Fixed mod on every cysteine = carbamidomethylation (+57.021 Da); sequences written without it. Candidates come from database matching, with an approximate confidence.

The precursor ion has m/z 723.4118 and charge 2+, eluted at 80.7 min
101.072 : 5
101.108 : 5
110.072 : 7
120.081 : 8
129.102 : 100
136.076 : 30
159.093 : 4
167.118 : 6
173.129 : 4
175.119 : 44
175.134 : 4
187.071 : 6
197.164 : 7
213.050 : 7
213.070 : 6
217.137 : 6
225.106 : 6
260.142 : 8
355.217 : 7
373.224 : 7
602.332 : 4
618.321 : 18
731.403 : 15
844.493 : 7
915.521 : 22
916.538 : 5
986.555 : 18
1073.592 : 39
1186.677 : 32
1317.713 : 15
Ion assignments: y1 at 175.119, y6 at 618.321, y7 at 731.403, y8 at 844.493, y9 at 915.521, y10 at 986.555, y11 at 1073.592, y12 at 1186.677, y13 at 1317.713, b2 at 260.142, b3 at 373.224, b6 at 602.332, b3-H2O at 355.217, a1 at 101.108
Proposed peptide: KMISAALLGALSDR
Estimated probability: 99%
Mods: none
Chemical formula: C62H112N18O19S
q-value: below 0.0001
Stretches of unproven order: G9-D13

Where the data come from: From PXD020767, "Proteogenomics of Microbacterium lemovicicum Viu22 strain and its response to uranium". Organism(s): Microbacterium sp. LEw-1055. Sample conditions: strain: Viu22. Protease: trypsin. The measurements were made on Q Exactive HF.